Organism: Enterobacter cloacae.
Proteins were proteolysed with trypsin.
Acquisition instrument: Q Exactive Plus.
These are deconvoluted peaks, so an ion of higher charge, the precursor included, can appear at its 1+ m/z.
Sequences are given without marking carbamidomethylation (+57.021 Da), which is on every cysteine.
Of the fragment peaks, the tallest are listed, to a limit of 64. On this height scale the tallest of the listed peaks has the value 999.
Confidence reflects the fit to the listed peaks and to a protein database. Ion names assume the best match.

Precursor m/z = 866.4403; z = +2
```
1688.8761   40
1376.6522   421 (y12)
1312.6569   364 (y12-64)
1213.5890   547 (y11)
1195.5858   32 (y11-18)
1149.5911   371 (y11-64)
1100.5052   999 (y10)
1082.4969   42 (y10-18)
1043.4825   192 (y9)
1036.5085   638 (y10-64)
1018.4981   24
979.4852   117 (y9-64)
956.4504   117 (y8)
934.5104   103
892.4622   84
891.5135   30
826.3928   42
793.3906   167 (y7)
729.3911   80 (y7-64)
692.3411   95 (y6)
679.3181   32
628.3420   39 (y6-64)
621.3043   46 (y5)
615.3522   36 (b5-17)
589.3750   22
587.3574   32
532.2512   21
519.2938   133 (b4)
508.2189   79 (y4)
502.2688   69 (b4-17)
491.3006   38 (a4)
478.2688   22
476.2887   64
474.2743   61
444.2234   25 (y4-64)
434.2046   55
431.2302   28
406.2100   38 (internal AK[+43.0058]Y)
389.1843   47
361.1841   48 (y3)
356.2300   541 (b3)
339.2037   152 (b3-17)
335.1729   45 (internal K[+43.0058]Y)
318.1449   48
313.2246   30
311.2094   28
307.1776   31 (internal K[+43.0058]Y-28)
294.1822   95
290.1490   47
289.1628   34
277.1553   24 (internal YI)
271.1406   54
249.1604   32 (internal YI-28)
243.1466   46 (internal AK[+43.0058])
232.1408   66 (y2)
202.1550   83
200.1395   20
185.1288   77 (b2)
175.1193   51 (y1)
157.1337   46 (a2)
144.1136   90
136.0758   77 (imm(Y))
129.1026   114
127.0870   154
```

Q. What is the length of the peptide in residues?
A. Length: 15 residues.

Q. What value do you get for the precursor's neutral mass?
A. It is 1730.866 Da, since (m/z − 1.00728) × 2 gives that value.

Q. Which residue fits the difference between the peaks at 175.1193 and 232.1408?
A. The step is 57.0215; glycine (G) has residue mass 57.0215 and matches it.

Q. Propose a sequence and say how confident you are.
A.
- LAK[+43.0058]YIGSYTALM[+15.9949]EGR (0.90)

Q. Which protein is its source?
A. Acetate kinase (ackA, A0ABD0BSG2), residues 310 to 324.

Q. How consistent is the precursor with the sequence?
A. Computed m/z 866.4404, giving -0.1 ppm error.